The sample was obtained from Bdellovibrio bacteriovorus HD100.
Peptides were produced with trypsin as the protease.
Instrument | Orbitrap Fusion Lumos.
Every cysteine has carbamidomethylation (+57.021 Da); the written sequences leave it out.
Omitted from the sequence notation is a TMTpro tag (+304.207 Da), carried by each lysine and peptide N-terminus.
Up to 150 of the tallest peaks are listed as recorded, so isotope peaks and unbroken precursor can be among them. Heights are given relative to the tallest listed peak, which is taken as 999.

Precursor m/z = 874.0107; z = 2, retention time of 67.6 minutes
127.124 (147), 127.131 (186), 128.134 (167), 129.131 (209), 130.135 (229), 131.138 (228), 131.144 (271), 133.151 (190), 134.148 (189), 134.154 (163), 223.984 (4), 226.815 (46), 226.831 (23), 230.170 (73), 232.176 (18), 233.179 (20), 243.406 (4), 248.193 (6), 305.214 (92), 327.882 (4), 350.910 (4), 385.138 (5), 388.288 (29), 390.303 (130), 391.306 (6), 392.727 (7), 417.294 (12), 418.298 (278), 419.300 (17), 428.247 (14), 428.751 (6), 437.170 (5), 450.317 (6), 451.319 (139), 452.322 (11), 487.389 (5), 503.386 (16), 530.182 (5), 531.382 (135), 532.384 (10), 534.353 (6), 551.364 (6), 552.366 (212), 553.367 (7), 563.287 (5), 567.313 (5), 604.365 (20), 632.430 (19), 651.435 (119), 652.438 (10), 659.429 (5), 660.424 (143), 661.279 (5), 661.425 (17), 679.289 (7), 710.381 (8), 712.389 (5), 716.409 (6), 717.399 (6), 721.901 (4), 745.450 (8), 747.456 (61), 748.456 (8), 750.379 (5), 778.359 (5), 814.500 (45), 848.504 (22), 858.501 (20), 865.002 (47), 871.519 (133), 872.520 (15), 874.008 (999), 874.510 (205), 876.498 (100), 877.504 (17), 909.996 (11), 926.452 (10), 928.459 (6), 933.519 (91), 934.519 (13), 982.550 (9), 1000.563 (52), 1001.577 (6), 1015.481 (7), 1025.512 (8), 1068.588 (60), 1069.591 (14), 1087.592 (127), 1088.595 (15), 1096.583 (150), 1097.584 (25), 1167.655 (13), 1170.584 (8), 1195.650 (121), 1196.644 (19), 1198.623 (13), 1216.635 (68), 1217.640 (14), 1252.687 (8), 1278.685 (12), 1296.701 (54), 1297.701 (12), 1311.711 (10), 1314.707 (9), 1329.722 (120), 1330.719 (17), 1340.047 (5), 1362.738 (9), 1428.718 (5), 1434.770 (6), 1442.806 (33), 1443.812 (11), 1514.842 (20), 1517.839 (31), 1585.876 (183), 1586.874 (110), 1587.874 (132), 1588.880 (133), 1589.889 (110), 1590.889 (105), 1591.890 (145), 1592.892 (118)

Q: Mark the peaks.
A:
mz,ion
874.01,parent(2+)
418.30,b1
131.14,reporter ion
130.14,reporter ion
131.14,reporter ion
552.37,y2
129.13,reporter ion
874.51,parent(2+)+i
133.15,reporter ion
134.15,reporter ion
127.13,reporter ion
128.13,reporter ion
134.15,reporter ion
1096.58,b7
127.12,reporter ion
660.42,b3
451.32,y1
531.38,b2
871.52,y5
390.30,a1
1087.59,y7
1195.65,b8
1329.72,y9
651.44,y3
876.50,b5
305.21,tag ion
933.52,b6
1216.64,y8
747.46,b4
1068.59,a7
1296.70,b9
1000.56,y6
865.00,parent-18(2+)
814.50,y4
1097.58,b7+i
848.50,a5
1196.64,b8+i
632.43,a3
419.30,b1+i
1330.72,y9+i
661.43,b3+i
877.50,b5+i
503.39,a2
872.52,y5+i
1088.60,y7+i
1069.59,a7+i
1217.64,y8+i
934.52,b6+i
1167.66,a8
1198.62,y8-18
1297.70,b9+i
1278.69,b9-18
452.32,y1+i
652.44,y3+i
532.38,b2+i
1311.71,y9-18
982.55,y6-18
748.46,b4+i
553.37,y2+i
391.31,a1+i
534.35,y2-18

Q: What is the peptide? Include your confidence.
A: ILESEGYVTK 0.99

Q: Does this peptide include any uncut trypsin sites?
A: Missed cleavages: none.